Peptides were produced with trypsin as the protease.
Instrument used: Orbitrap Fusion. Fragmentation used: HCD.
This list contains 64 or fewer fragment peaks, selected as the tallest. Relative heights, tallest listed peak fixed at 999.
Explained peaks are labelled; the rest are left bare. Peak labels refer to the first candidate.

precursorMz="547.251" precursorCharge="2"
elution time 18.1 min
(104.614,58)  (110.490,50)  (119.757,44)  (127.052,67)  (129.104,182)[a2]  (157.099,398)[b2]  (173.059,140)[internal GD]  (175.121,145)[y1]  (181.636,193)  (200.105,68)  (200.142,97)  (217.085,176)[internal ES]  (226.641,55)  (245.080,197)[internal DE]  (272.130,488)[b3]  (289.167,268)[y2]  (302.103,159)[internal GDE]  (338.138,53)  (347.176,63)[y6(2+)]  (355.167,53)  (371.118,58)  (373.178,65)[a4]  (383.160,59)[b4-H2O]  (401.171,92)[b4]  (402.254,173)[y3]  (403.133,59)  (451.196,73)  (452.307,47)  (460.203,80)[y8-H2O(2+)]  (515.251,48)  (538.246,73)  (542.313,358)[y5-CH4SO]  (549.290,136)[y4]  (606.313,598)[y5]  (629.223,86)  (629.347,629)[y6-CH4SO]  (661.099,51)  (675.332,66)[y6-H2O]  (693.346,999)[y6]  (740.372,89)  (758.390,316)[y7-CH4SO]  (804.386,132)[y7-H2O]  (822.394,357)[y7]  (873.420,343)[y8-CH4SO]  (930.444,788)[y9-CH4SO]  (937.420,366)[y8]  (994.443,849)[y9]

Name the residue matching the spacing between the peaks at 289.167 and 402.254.
Subtraction gives 113.087, which matches the residue mass of leucine or isoleucine (L/I) (113.084).

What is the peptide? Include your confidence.
VGDESGM[+15.9949]INR
How sure: high, 99%

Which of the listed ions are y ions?
y1, y2, y3, y4, y5, y6, y7, y8 and y9.

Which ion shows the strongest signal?
Identity of m/z 693.346: y6 - the last 6 residues (SGMINR), charge 1+.

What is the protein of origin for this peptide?
Acetolactate synthase small subunit 1, chloroplastic (AHASS1, Q93YZ7), residues 93 to 102 (not unique: other genes encoding it, 1).